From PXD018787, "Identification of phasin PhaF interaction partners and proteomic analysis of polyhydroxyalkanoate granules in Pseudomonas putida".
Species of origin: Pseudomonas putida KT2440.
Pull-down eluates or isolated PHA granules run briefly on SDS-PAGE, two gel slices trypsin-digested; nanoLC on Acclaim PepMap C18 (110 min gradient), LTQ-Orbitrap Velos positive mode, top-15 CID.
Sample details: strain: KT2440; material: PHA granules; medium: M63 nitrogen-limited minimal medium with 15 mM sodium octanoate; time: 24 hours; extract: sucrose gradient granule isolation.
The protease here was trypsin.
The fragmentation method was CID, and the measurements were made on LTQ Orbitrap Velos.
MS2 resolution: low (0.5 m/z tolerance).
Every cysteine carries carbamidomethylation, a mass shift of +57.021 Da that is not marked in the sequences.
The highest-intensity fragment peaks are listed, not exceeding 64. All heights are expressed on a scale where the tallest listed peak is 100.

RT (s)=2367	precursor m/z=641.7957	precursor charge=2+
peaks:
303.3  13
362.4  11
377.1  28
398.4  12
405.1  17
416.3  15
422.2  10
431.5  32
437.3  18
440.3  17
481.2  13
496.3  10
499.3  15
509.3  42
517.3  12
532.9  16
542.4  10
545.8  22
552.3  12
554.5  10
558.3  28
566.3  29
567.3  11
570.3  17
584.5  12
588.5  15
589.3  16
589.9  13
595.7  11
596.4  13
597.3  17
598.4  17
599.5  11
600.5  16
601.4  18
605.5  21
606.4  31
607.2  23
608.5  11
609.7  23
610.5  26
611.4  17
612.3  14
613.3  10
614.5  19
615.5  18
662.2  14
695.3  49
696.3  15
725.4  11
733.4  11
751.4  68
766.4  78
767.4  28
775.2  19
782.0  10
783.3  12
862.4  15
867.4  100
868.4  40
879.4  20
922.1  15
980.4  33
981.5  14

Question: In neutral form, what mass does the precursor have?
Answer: The calculation (m/z − 1.00728) × 2 returns 1281.577 Da.

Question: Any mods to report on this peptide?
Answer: No, none.

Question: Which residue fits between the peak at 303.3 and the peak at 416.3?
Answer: Observed difference: 113.0. Matching residue: leucine or isoleucine (L/I). Residue mass: 113.1.

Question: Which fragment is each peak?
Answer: 437.3 (y3+), 566.3 (y4+), 695.3 (y5+), 766.4 (y6+), 867.4 (y7+), 980.4 (y8+), 598.4 (y11++), 303.3 (b4+), 416.3 (b5+), 517.3 (b6+), 570.3 (b7-H2O+), 567.3 (y4+ isotope), 696.3 (y5+ isotope), 767.4 (y6+ isotope), 868.4 (y7+ isotope), 981.5 (y8+ isotope)

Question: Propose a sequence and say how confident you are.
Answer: SSGALTAEEFDR [confident]

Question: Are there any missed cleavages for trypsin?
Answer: Missed sites: 0.